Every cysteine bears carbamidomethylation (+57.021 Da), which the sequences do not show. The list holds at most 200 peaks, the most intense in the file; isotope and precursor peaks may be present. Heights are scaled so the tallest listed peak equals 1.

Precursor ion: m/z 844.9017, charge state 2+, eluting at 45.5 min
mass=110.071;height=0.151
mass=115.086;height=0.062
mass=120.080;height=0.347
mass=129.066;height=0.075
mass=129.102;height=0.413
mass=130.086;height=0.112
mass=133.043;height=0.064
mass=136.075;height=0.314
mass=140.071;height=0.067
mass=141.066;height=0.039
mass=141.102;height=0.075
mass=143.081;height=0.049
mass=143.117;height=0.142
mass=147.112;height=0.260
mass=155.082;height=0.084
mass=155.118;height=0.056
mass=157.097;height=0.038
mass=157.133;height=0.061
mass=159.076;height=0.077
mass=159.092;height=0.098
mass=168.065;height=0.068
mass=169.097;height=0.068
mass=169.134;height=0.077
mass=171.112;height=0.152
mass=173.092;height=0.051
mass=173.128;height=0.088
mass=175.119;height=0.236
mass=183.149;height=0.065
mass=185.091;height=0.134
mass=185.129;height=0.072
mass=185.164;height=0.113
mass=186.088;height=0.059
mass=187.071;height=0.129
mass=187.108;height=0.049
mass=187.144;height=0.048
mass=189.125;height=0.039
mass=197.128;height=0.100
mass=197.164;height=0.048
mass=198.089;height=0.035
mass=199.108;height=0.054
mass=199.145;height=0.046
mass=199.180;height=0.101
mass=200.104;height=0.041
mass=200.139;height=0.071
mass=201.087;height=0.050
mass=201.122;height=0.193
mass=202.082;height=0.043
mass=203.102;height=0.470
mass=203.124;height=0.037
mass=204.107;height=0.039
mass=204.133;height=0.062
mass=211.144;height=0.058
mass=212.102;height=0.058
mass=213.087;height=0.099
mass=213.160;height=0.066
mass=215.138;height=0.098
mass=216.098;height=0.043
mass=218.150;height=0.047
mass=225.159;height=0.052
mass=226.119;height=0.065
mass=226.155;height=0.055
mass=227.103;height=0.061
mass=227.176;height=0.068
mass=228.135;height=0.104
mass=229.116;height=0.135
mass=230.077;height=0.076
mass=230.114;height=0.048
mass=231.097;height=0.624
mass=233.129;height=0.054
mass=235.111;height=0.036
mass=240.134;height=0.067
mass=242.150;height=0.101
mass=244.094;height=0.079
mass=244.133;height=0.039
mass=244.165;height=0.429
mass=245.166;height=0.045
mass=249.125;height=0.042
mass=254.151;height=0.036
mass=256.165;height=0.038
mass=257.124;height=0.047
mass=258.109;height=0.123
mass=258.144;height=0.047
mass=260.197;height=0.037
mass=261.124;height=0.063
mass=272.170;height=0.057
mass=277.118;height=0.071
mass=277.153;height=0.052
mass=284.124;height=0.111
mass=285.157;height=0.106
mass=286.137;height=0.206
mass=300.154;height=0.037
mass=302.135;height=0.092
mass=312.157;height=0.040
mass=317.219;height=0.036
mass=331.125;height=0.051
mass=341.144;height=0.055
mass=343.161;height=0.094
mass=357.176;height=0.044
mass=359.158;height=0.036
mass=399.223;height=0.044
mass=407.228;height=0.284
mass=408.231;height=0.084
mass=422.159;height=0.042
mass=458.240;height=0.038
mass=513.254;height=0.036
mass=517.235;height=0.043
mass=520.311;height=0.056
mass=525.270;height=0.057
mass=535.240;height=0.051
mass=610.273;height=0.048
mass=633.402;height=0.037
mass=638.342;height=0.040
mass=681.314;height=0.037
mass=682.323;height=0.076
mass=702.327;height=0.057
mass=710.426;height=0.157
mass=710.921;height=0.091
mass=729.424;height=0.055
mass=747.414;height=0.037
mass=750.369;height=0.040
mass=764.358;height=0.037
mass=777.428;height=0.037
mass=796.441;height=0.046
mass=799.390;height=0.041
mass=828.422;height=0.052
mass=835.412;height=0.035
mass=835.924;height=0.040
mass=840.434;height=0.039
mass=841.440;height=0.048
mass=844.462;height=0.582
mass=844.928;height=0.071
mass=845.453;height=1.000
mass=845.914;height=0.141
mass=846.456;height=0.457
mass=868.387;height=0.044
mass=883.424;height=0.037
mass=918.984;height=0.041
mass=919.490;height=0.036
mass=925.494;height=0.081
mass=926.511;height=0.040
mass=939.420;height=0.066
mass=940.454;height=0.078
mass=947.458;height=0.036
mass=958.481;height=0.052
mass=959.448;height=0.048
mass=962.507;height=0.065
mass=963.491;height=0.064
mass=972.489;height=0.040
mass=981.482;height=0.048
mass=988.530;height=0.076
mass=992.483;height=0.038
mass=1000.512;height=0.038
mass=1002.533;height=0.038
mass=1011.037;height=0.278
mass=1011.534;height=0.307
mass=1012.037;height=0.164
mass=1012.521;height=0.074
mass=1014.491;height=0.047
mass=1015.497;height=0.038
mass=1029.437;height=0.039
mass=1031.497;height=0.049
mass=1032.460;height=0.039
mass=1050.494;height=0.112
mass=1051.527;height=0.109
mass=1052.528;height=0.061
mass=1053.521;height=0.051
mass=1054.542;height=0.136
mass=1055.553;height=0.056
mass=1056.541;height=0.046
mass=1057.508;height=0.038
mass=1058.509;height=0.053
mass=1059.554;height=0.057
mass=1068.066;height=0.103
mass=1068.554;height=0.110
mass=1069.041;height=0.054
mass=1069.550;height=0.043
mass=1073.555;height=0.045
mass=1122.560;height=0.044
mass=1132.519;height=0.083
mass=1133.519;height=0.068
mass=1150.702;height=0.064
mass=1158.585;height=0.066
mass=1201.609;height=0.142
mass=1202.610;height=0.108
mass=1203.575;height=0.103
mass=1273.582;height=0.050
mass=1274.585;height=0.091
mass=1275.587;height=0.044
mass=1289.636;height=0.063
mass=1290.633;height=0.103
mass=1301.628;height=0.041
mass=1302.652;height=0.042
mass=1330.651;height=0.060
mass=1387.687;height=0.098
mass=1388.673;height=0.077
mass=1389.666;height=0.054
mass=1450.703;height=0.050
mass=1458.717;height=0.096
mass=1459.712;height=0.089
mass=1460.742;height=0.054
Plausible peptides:
  TEAGEFEEYLIYPK | very strong
PTMs: none
Elemental formula: C79H113N15O26
Calculated mass: 1687.7981 Da
Matched intensity: 27%
Cleavages seen: 10 of 13
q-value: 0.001
Measured neutral mass: 1687.789 Da
Cleavage: one end was not made by the enzyme
Order not fixed by the main ion series: T1-E2, E8-L10
Explained peaks: 231.097 b2, 203.102 a2, 244.165 y2, 129.102 y1-H2O, 120.080 imm F, 136.075 imm Y, 407.228 y3, 147.112 y1, 1201.609 y9, 1054.542 y8, 258.109 internal EAG, 130.086 y1-NH3, 284.124 b3-H2O, 1202.610 y9 13C, 213.087 b2-H2O, 1458.717 y12, 302.135 b3, 1459.712 y12 13C, 408.231 y3 13C, 925.494 y7, 1330.651 y10, 1055.553 y8 13C, 520.311 y4, 226.155 y2-H2O, 341.144 b4-H2O, 535.240 internal EEYL, 245.166 y2 13C, 204.107 a2 13C, 359.158 b4

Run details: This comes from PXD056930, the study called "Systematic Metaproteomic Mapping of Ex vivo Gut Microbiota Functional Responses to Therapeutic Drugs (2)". Ex vivo fecal microbiota cultured with drugs; proteins trypsin-digested; label-free nanoLC-MS/MS on C18 tip column, 1 h gradient, Orbitrap Exploris 480, DDA top-15 HCD. Recorded for this sample: organism: human gut metagenome; material: feces (ex vivo cultured gut microbiota). Protease: trypsin. Acquired on Orbitrap Exploris 480 with HCD.